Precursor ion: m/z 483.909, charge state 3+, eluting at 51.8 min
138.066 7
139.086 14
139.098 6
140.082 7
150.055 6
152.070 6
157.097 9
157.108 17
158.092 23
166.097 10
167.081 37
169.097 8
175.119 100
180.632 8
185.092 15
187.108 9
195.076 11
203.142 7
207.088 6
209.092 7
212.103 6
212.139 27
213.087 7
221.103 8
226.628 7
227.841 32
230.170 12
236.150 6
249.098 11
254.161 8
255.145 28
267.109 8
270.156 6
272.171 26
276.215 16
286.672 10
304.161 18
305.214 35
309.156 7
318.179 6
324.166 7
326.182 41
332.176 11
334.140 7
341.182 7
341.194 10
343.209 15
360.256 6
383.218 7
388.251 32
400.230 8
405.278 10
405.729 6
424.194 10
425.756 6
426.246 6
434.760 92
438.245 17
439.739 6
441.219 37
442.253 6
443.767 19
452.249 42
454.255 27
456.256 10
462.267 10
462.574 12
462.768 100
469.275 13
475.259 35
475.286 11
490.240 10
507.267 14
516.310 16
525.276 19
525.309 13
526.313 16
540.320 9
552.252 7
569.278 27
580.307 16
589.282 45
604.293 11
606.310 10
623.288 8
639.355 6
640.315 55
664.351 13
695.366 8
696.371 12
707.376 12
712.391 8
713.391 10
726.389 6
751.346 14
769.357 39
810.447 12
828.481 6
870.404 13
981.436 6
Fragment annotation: 175.12 is y1, 304.16 is y2, 441.22 is y3, 569.28 is y4, 640.32 is y5, 769.36 is y6, 870.40 is y7, 452.25 is b1, 580.31 is b2, 157.11 is y1-H2O, 158.09 is y1-NH3, 424.19 is y3-NH3, 552.25 is y4-NH3, 623.29 is y5-NH3, 751.35 is y6-H2O, 981.44 is y8-NH3, 516.31 is b2-CH4SO, 462.57 is p-CH4SO^3, 305.21 is cleaved tag
Peptide: [TMTpro]-M[Oxidation]QTEAQHER
Assignment confidence: 99%
Modifications: a TMTpro tag on the N-terminus and oxidation on M1
Elemental formula: C52[13C]7H97N17[15N]2O21S
Theoretical neutral mass: 1448.7003 Da
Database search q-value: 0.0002
Organism: Homo sapiens
Stretches of unproven order: none

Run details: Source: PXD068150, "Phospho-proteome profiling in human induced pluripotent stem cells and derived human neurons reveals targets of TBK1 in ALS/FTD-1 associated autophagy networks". Sample: Homo sapiens. Experimental condition: method: TMTpro 18-plex, Orbitrap HCD MS2. Digestion enzyme: trypsin. Fragmentation was done with HCD.